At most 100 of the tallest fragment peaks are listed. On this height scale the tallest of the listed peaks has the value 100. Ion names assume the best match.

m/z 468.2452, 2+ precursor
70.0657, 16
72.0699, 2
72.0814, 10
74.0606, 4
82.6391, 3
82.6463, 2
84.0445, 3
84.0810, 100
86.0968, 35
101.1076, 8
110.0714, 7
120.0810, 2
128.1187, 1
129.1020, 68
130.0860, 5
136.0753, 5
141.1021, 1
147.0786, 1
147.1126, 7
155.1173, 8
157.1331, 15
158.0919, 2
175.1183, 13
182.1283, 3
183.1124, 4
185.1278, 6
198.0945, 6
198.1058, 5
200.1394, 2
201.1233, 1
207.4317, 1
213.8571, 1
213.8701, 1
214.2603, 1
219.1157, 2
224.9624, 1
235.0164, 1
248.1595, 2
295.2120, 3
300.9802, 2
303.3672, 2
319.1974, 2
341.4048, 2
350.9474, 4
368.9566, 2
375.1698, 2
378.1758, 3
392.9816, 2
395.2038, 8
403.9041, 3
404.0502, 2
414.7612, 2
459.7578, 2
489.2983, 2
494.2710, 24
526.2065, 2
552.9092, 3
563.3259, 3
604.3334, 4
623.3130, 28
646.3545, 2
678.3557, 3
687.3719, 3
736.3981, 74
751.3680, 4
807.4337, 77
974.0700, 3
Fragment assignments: 72.0814 is immonium V; 74.0606 is immonium T; 84.0810 is immonium K-NH3; 86.0968 is immonium L/I; 101.1076 is immonium K; 129.1020 is y1-H2O+; 130.0860 is y1-NH3+; 147.1126 is y1+; 157.1331 is a2+; 185.1278 is b2+; 201.1233 is y4-NH3++; 248.1595 is y2+; 319.1974 is y3+; 489.2983 is y5+; 604.3334 is y6+; 751.3680 is y7+
Peptide: ALM(+15.99)DAVATK
Confidence: 90%
Formula: C39H70N10O14S
Calculated mass: 934.4794 Da
Mass error: -3.8 ppm
Protein match: Cathepsin L3 (CL3, B4XC67)
Residues: 273-281
Species: Schistosoma mansoni
Likely also present: KALEVGYR (2+, m/z 468.27): 175.1183 is y1+; 200.1394 is b2+; 395.2038 is y3+; 494.2710 is y4+; 623.3130 is y5+; 736.3981 is y6+; 807.4337 is y7+

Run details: Organism(s): Schistosoma mansoni. Experimental condition: material: esophageal fragment of adult worm; time: adult, 45 days after mouse infection. The peptides result from digestion with trypsin. Tandem mass spectra were obtained on Q Exactive HF.